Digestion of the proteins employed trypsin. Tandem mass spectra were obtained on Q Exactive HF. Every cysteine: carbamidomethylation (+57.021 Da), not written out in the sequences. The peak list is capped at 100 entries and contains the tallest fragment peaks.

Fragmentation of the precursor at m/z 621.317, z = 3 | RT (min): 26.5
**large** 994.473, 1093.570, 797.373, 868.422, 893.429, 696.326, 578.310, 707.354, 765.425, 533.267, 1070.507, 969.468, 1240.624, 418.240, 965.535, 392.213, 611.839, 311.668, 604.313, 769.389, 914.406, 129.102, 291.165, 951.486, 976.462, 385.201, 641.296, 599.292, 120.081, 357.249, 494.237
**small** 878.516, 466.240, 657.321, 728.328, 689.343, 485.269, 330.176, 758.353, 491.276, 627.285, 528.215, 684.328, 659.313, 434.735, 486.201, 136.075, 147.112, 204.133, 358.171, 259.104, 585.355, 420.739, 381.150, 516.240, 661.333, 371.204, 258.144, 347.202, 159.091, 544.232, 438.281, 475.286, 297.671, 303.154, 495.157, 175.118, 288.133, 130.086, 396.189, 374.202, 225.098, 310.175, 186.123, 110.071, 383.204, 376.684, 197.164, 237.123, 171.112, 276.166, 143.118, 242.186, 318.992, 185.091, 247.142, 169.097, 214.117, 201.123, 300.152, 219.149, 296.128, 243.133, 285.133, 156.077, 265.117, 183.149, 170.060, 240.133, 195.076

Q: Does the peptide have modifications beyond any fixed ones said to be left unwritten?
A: Yes, report deamidation on N5.

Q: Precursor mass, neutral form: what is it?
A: 1860.929 Da; that is (m/z − 1.00728) times 3.

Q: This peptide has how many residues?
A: The peptide is 17 residues long.

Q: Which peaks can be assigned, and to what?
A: Imm-H at 110.071, Imm-F at 120.081, y1-H2O at 129.102, y1-NH3 at 130.086, internal LG-CO at 143.118, y1 at 147.112, Imm-W at 159.091, internal LG at 171.112, y2-H2O at 186.123, internal VT at 201.123, y2 at 204.133, internal FV-CO at 219.149, b2 at 242.186, internal FV at 247.142, internal HF at 285.133, internal TW at 288.133, y3 at 291.165, b6-NH3++ at 303.154, b6++ at 311.668, y4-H2O at 374.202, b7-NH3++ at 376.684, internal GAN(+0.98)H at 381.150, b7++ at 385.201, y4 at 392.213, b8++ at 434.735, b5 at 485.269, y5 at 491.276, internal VTWE at 516.240, y6 at 578.310, b6-H2O at 604.313, y12++ at 689.343, y7 at 707.354, b7 at 769.389, y8 at 893.429, b9-H2O at 951.486, y9-H2O at 976.462, y9 at 994.473, y11 at 1240.624

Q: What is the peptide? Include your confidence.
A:
- KLGAN(+0.98)HFVTWESVTSGK (confidence 0.95)

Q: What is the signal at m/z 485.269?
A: The peak at m/z 485.269 is the ion b5, which here means the first 5 residues (KLGAN), charge 1+.